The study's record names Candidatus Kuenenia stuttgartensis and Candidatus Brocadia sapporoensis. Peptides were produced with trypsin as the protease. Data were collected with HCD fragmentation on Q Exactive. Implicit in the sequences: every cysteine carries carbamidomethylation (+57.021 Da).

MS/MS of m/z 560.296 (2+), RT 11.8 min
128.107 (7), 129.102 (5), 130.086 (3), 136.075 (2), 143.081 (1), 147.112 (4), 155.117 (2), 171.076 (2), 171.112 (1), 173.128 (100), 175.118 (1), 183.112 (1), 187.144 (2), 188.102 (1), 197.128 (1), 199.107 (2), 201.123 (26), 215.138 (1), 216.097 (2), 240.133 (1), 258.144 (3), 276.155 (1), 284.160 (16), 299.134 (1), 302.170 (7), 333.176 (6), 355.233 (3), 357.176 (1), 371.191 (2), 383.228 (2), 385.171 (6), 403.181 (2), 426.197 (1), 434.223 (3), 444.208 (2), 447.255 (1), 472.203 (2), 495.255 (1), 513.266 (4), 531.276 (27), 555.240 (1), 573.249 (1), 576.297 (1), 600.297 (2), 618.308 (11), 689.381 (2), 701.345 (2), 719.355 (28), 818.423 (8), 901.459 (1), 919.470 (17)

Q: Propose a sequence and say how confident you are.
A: SITVTSPTGEK [near certain]

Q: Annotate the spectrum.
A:
129.10,y1-H2O
130.09,y1-NH3
147.11,y1
171.11,int PT-CO
173.13,a2
183.11,b2-H2O
187.14,int IT-CO
197.13,int IT-H2O
199.11,int PT
201.12,b2
215.14,int IT
258.14,y2-H2O
276.16,y2
284.16,b3-H2O
302.17,b3
333.18,y3
383.23,b4-H2O
385.17,int PTGE
434.22,y4
513.27,y5-H2O
531.28,y5
600.30,y6-H2O
618.31,y6
701.35,y7-H2O
719.36,y7
818.42,y8
901.46,y9-H2O
919.47,y9

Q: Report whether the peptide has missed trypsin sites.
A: Zero missed sites.

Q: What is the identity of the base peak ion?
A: m/z 173.128 is a2: the first 2 residues (SI), charge 1+, minus CO.

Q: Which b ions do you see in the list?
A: b2 and b3.

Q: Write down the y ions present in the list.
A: y1, y2, y3, y4, y5, y6, y7, y8 and y9.